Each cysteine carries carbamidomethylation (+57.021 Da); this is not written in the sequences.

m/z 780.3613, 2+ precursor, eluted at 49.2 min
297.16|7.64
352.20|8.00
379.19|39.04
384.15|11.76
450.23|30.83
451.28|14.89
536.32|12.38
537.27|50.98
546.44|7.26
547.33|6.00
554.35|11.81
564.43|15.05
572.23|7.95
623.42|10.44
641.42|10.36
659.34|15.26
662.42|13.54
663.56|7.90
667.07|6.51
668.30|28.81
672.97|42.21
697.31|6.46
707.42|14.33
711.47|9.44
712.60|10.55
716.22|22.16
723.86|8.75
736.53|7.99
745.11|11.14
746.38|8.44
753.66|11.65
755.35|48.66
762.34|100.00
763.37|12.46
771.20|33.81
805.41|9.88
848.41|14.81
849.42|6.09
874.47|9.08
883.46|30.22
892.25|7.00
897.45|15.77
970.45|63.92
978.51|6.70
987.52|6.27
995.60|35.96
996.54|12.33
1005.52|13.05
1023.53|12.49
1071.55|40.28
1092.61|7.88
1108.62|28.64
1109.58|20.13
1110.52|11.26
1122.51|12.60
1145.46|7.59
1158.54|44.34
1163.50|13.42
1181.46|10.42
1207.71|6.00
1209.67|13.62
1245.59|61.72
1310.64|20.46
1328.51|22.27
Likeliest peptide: GASVSSTSQSMSAFGR (99%)
Chemical formula: C62H102N20O25S
Monoisotopic mass: 1558.7046 Da
Interpreted peaks:
- b(4)-H2O, 297.16
- y(3), 379.19
- b(5)-H2O, 384.15
- y(4), 450.23
- y(10)++, 536.32
- y(5), 537.27
- b(7)-H2O, 572.23
- y(12)++, 623.42
- b(8)-H2O, 659.34
- y(6), 668.30
- y(13)++, 672.97
- y(7), 755.35
- prec-H2O++, 771.20
- b(9), 805.41
- b(10)-H2O, 874.47
- y(8), 883.46
- y(9), 970.45
- b(11)-H2O, 1005.52
- b(11), 1023.53
- y(10), 1071.55
- b(12)-H2O, 1092.61
- b(12), 1110.52
- y(11), 1158.54
- b(13)-H2O, 1163.50
- b(13), 1181.46
- y(12), 1245.59
- b(14)-H2O, 1310.64
- b(14), 1328.51

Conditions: Taxon: Bacillus subtilis subsp. subtilis str. 168. The digest was prepared with trypsin. The spectra were recorded with CID fragmentation. Low-resolution MS/MS; allow 0.5 m/z on fragment masses.